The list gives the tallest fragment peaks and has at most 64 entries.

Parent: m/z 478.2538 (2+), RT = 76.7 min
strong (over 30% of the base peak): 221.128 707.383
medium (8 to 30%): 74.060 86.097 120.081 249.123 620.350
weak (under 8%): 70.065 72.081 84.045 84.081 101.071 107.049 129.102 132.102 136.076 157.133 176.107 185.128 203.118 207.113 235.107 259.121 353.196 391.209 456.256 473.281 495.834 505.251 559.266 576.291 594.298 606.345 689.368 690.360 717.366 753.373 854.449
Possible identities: {"TFSFRNAL": 0.99}
Modified residues: none
Chemical formula: C44H66N12O12
Calculated monoisotopic mass: 954.4923 Da
Intensity explained: 82%
From protein: L-dopachrome tautomerase (DCT, P40126)
Species: Homo sapiens
Observed mass: 954.493 Da
Fragment annotation: y1 at 132.102 | y4 at 473.281 | y5 at 620.350 | y6 at 707.383 | y7 at 854.449 | b2 at 249.123 | b6 at 753.373 | y2-18 at 185.128 | y4-17 at 456.256 | y6-18 at 689.368 | y6-17 at 690.360 | a1 at 74.060 | a2 at 221.128 | FS-28 internal at 207.113 | FS internal at 235.107 | SFR internal at 391.209 | SFRN internal at 505.251 | imm L/I at 86.097 | imm F at 120.081

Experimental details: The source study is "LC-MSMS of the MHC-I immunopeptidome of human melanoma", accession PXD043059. Sample origin: Homo sapiens. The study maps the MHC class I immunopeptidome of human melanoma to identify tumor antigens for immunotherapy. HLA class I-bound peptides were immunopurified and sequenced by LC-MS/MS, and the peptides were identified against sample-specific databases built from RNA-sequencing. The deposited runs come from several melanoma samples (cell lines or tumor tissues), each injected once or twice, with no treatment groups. Recorded for this sample: extract: MHC class I immunoprecipitated peptides. Digestion enzyme: none used. Mass spectrometer: orbitrap.